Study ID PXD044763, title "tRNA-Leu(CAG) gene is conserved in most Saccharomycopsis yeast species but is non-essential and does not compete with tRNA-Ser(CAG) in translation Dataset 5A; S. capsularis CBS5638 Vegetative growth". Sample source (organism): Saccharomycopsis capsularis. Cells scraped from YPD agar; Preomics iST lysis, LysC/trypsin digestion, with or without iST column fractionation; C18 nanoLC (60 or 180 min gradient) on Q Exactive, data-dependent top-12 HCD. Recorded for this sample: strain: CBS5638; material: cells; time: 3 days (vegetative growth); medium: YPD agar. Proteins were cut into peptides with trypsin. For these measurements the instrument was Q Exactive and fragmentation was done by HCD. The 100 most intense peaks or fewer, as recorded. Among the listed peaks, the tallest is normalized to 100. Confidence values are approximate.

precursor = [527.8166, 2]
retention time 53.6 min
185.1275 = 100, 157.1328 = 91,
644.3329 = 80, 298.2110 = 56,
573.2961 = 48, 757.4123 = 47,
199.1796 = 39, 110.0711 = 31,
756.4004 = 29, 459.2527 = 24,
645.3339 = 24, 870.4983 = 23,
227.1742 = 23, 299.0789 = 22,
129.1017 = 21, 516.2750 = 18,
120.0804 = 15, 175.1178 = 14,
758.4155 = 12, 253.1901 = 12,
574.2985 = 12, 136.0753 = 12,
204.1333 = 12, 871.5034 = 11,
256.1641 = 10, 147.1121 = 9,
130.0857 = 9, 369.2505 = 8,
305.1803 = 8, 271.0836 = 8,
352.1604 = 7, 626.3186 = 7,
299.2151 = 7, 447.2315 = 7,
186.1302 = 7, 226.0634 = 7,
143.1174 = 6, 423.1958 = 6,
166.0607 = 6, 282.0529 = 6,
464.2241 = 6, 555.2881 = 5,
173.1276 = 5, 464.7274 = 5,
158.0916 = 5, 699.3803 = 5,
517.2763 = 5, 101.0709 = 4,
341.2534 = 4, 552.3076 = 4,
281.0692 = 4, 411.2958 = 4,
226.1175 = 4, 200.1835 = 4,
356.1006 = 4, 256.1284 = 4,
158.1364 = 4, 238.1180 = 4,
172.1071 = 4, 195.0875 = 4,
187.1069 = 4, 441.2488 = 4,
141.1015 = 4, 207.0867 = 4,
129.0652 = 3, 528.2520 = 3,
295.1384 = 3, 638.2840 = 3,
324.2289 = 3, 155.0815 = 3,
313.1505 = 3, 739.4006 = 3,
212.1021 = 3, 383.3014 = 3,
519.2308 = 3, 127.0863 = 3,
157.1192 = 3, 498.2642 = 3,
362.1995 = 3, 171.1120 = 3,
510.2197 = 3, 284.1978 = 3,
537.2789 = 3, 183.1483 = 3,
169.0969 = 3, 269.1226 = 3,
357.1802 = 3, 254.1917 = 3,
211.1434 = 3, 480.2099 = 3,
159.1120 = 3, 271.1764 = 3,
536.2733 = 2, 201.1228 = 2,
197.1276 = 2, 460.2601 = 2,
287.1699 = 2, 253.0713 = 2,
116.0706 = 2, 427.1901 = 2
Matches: {"AILLAGGPGTGK": 0.99}
Modifications: none
Calculated mass: 1053.6182 Da
Error: +0.4 ppm
Backbone bonds with an ion: 10 of 11
Protein match: RuvB-like helicase (DASC09_033060, A0AAV5QMP4)
Protein positions: 67-78
Observed mass: 1053.619 Da
Order taken from the database: A1-I2
Fragment matches:
101.0709	internal AG-CO
127.0863	internal GP-CO
129.0652	internal AG
129.1017	y1-H2O
130.0857	y1-NH3
147.1121	y1
155.0815	internal GP
157.1328	a2
158.1364	a2 isotope
185.1275	b2
186.1302	b2 isotope
187.1069	y2-NH3
199.1796	internal IL-CO
200.1835	internal IL-CO isotope
204.1333	y2
212.1021	internal GGP
227.1742	internal IL
238.1180	internal PGT-H2O
256.1284	internal PGT
269.1226	internal GGPG
287.1699	y3-H2O
298.2110	b3
299.2151	b3 isotope
305.1803	y3
313.1505	internal GPGT
362.1995	y4
383.3014	a4
411.2958	b4
459.2527	y5
460.2601	y5 isotope
498.2642	y6-H2O
516.2750	y6
517.2763	y6 isotope
555.2881	y7-H2O
573.2961	y7
574.2985	y7 isotope
626.3186	y8-H2O
644.3329	y8
645.3339	y8 isotope
739.4006	y9-H2O
757.4123	y9
758.4155	y9 isotope
870.4983	y10
871.5034	y10 isotope